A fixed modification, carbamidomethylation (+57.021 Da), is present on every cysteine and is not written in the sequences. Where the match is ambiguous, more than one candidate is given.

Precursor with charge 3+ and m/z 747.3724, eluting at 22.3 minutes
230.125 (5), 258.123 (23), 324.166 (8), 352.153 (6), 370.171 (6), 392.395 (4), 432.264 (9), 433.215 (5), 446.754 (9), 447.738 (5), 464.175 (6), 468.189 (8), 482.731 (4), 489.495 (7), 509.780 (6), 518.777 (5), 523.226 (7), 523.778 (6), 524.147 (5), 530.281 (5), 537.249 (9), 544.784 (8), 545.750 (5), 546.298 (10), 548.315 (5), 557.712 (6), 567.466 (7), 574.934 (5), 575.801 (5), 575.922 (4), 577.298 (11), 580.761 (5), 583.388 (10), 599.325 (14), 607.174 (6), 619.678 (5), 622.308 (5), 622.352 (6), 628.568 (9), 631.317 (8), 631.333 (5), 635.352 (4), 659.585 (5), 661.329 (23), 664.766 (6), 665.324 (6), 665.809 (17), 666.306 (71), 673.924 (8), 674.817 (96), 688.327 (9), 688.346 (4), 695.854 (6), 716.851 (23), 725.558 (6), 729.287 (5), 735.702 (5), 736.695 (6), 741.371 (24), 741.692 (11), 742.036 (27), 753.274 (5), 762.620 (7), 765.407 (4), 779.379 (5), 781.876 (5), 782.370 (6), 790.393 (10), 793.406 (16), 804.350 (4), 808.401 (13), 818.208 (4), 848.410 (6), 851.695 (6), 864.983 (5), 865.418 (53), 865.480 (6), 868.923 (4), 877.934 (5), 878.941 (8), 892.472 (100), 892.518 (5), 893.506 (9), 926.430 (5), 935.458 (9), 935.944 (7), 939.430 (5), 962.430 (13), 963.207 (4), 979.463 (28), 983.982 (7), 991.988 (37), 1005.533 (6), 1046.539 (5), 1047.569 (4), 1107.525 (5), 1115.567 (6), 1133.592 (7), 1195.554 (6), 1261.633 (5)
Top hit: AWIDLHGVPGSQNGFDNSGLR [99%]
Chemical formula: C98H146N30O31
Theoretical neutral mass: 2239.0770 Da
Matched intensity: 64%
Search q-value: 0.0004
Neutral mass: 2239.095 Da
Order not fixed by the main ion series: A1-W2, H6-G7, P9-G10, S18-R21
Fragment matches: 230.125 is a_2, 258.123 is b_2, 370.171 is PGSQ internal, 432.264 is y_4, 433.215 is y_8++, 523.778 is b_10++, 545.750 is y_10-NH3++, 546.298 is y_5, 599.325 is b_5, 622.308 is b_12-H2O++, 631.317 is b_12++, 661.329 is y_6, 665.809 is y_13-H2O++, 666.306 is y_13-NH3++, 674.817 is y_13++, 688.346 is b_13++, 716.851 is b_14++, 741.371 is precursor-H2O+++, 741.692 is precursor-NH3+++, 765.407 is a_7, 781.876 is b_15-NH3++, 790.393 is b_15++, 793.406 is b_7, 808.401 is y_7, 865.418 is y_8, 868.923 is y_17-H2O++, 877.934 is y_17++, 892.472 is b_8, 926.430 is y_18-H2O++, 935.458 is y_18++, 939.430 is b_18-H2O++, 962.430 is y_9-NH3, 979.463 is y_9, 991.988 is y_19++, 1046.539 is b_10, 1107.525 is y_10, 1115.567 is b_11-H2O, 1133.592 is b_11, 1261.633 is b_12

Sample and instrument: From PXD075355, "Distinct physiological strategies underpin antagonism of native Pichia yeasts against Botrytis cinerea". The study covers Pichia kudriavzevii and Pichia kluyveri. Recorded for this sample: material: cells from culture; treatment: mono-culture. Proteolysis was carried out with trypsin. For these measurements the instrument was timsTOF Pro.